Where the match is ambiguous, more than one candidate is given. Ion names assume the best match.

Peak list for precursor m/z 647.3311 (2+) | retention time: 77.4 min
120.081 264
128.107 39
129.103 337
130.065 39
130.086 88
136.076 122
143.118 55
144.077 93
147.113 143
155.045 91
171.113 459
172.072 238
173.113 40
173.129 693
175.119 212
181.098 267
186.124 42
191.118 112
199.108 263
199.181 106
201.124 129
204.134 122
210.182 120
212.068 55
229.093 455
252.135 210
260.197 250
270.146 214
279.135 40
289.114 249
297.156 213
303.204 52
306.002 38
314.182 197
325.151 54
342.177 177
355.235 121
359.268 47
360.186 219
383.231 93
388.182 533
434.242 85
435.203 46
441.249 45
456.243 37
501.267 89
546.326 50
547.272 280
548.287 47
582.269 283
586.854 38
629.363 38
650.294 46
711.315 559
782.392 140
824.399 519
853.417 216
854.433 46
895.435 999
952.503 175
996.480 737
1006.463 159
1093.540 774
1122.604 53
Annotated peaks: 175.119 (y1) | 435.203 (y3) | 582.269 (y4) | 711.315 (y5) | 824.399 (y6) | 895.435 (y7) | 996.480 (y8) | 1093.540 (y9) | 547.272 (y9 2+) | 201.124 (b2) | 173.129 (a2) | 171.113 (internal PT-CO) | 181.098 (internal PT-H2O) | 199.108 (internal PT) | 252.135 (internal PTA-H2O) | 270.146 (internal PTA) | 383.231 (internal IPTA) | 120.081 (imm(F))
Leading candidate: SIPTAIEFMER - very strong
Mods: none
Precursor mass error: +3.2 ppm
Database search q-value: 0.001
Protein match: FAD-linked oxidase (CD630_11730, Q18B31)
Residues: 247-257
Order not shown by the fragments: S1-I2, M9-E10

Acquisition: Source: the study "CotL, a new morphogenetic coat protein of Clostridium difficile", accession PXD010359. The sample was obtained from Clostridioides difficile 630. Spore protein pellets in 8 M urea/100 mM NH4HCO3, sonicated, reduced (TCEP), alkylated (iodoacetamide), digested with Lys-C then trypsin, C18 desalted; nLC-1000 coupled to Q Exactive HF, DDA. Protein cleavage by trypsin. Acquisition: HCD on Q Exactive HF.